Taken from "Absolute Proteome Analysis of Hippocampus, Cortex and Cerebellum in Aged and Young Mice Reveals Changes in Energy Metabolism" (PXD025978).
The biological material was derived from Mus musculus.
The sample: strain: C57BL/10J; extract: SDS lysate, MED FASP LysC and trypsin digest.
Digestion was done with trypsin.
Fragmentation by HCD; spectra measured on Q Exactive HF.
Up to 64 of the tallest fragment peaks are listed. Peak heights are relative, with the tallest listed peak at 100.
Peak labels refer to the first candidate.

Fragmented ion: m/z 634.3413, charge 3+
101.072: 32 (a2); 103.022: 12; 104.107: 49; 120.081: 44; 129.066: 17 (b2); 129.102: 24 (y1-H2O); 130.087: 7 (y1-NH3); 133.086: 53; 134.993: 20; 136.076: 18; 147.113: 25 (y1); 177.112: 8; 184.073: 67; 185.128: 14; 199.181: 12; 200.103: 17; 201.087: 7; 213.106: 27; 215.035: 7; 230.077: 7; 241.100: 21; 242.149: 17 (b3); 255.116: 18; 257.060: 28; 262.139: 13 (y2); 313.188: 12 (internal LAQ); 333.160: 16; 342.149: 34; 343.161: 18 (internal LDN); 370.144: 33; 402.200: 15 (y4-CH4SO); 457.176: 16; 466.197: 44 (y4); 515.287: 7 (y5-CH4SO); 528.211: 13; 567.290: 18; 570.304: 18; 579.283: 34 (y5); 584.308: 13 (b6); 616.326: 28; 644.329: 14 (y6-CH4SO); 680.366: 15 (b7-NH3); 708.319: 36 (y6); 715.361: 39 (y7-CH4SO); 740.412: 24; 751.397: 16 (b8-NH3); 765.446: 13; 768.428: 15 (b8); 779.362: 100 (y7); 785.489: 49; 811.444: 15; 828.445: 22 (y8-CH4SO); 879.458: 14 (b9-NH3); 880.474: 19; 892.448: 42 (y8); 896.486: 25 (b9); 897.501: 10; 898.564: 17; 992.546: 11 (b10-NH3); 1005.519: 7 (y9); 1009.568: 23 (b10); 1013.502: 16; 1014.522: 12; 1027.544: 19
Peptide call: GALDNLLAQLIAELGM[Oxidation]DK (confidence 99%)
Molecular formula: C82H141N21O28S
Mass error: +2.4 ppm
Intensity explained: 45%
Bond coverage: 12 of 17
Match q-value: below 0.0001
Protein match: E3 ubiquitin-protein ligase UBR4 (Ubr4, A2AN08)
Residues: 3016-3033
Protein's organism: Mus musculus
Order not fixed by the main ion series: G1-A2, D4-L6, L7-A8, G15-M16